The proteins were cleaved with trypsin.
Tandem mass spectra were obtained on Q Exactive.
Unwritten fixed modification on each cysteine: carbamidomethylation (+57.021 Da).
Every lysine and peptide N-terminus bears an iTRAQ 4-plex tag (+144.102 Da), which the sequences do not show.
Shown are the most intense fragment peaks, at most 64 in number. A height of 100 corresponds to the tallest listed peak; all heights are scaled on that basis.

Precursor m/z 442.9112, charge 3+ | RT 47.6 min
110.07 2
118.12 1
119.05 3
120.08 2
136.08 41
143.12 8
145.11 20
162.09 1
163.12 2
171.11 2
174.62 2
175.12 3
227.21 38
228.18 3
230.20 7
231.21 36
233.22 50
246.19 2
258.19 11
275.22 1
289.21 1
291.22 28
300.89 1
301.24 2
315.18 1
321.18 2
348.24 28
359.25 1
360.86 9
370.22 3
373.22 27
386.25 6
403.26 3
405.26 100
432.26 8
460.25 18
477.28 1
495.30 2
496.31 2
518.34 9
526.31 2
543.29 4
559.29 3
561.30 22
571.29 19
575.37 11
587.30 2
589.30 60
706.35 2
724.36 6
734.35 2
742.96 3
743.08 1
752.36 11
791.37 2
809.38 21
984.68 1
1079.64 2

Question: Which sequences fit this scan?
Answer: LDSEYGLGGK, very strong, 99%

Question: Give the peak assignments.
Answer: 405.26 = y3, 589.30 = b4, 136.08 = immonium Y, 291.22 = y1, 348.24 = y2, 373.22 = b2, 561.30 = a4, 809.38 = b6, 145.11 = whole tag, 571.29 = b4-H2O, 460.25 = b3, 258.19 = b1, 575.37 = y5, 752.36 = b5, 518.34 = y4, 432.26 = a3, 143.12 = GL-CO internal, 230.20 = a1, 724.36 = a5, 791.37 = b6-H2O, 174.62 = y2(2+), 734.35 = b5-H2O, 171.11 = GL internal

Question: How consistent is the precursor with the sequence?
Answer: Referenced to the computed m/z of 442.9096, the error is +3.5 ppm.

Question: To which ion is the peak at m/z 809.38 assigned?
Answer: mz=809.38; ion=b6; description=the first 6 residues (LDSEYG), charge 1+

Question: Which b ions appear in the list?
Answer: b1, b2, b3, b4, b5 and b6.

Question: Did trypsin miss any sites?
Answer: Zero.